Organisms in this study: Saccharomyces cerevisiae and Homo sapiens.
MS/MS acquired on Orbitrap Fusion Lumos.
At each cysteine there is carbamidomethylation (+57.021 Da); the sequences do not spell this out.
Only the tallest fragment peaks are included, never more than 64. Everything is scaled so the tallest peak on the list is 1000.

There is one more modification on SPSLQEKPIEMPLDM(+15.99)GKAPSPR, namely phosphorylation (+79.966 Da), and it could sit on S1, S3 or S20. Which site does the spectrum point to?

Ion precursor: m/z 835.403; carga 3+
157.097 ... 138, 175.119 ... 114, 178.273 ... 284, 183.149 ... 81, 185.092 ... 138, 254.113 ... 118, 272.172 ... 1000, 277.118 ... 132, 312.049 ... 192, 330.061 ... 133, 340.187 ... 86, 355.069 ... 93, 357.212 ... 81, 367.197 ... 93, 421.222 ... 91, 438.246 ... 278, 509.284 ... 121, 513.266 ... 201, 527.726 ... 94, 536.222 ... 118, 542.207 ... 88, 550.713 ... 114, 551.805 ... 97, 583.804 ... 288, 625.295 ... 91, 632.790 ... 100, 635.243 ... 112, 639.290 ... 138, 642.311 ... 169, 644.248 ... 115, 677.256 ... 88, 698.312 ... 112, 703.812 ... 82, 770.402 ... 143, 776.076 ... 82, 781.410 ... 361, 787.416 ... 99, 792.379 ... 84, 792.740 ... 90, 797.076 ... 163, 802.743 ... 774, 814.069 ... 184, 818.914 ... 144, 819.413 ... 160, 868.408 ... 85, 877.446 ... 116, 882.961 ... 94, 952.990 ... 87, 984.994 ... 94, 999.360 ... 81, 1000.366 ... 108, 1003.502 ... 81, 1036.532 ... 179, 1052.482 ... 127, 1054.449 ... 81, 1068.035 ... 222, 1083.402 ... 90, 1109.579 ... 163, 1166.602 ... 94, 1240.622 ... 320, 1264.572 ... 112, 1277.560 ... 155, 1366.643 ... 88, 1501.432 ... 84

Evidence: b5 at 513.266, b6 at 642.311 and b11 at 1240.622. Fits S20. Does not fit S3. It is S20, and not S1, that fits b5 at 513.266, b6 at 642.311 and b11 at 1240.622. It is on S20, making the peptide SPSLQEKPIEMPLDM(+15.99)GKAPS(+79.97)PR.

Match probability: 0.99
Fragment assignments:
a2 157.097
y1 175.119
b2 185.092
b3-H2O 254.113
y2 272.172
int PIE 340.187
b4-H2O 367.197
y8-H3PO4^2 421.222
y4-H3PO4 438.246
y5-H3PO4 509.284
b5 513.266
y9^2 527.726
y4 536.222
y11-H3PO4^2 583.804
y11^2 632.790
b6 642.311
y12^2 698.312
b7 770.402
y7 792.379
prec-H3PO4^3 802.743
prec-CH4SO^3 814.069
y15-H3PO4^2 818.914
y15-H3PO4^2 M+1 819.413
y16-H3PO4^2 882.961
b18^2 984.994
y9 1054.449
b20-H3PO4^2 1068.035
b10 1109.579
y11-H3PO4 1166.602
b11 1240.622
y11 1264.572